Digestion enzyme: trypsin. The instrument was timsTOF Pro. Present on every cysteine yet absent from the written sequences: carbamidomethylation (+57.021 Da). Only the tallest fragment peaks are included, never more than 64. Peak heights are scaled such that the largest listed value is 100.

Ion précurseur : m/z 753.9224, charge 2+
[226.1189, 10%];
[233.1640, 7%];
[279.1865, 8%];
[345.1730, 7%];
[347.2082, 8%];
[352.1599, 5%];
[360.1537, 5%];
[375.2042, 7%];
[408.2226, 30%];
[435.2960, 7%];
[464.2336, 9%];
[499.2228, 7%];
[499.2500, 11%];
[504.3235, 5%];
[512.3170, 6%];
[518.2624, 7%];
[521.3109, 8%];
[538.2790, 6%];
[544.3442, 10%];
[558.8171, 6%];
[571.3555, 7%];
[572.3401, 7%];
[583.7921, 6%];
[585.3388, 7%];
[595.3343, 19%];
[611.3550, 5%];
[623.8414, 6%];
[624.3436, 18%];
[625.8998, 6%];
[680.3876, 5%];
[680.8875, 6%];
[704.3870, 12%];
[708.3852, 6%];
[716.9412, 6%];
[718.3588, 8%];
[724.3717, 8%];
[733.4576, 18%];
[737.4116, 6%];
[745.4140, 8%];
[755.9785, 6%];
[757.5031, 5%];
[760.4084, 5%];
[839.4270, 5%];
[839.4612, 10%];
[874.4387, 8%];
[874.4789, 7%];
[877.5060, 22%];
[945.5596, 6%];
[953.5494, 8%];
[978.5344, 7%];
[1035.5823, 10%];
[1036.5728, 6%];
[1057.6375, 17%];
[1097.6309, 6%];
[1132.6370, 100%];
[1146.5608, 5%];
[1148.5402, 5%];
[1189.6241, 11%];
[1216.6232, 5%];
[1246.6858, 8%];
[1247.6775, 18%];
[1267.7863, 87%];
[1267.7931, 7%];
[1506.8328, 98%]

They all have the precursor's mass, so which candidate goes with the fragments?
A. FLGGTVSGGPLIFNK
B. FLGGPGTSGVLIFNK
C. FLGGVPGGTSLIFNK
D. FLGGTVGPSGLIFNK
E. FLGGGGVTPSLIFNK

Answer: B
Matched b and y ion counts: 8 for A, 11 for B, 8 for C, 8 for D and 8 for E.

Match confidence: confident
Matched peaks: 1132.6370 y11; 1506.8328 p; 408.2226 y3; 877.5060 y8; 595.3343 y12++; 733.4576 y6; 499.2500 internal PGTSGV; 1035.5823 y10; 521.3109 y4; 347.2082 a4; 1246.6858 b13; 745.4140 p-NH3++; 233.1640 a2; 375.2042 b4; 680.8875 y14++ iso1; 623.8414 y13++; 680.3876 y14++